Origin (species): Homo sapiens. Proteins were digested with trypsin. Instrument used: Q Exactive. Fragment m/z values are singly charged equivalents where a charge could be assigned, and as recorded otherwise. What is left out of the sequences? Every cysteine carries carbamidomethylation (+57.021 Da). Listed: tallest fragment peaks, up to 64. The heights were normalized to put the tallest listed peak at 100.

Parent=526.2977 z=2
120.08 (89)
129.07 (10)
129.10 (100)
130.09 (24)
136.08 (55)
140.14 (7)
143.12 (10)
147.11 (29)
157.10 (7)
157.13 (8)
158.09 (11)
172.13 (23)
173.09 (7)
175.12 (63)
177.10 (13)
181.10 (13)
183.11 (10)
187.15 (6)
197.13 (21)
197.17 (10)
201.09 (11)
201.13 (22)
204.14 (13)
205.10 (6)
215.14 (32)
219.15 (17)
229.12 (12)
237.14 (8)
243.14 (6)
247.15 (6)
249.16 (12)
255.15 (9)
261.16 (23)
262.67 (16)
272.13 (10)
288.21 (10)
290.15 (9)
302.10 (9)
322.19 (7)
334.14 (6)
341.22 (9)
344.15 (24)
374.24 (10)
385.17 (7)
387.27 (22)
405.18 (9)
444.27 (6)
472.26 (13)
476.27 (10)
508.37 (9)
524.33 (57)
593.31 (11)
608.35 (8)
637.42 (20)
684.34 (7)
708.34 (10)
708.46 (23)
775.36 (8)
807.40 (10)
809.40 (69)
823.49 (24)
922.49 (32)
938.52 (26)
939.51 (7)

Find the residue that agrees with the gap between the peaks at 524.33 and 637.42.
gap=113.09; residue=leucine or isoleucine (L/I); residue mass=113.08

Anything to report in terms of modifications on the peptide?
Nope.

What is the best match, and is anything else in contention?
LDDAIHVLR
Conf.: secure
Other possibilities: nothing close

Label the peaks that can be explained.
175.12 y(1), 288.21 y(2), 387.27 y(3), 524.33 y(4), 262.67 y(4) 2+, 637.42 y(5), 708.46 y(6), 823.49 y(7), 938.52 y(8), 229.12 b(2), 344.15 b(3), 158.09 y(1)-NH3, 201.13 a(2), 302.10 int. DDA, 322.19 int. AIH

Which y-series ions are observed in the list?
y1, y2, y3, y4, y5, y6, y7 and y8.

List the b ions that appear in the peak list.
b2 and b3.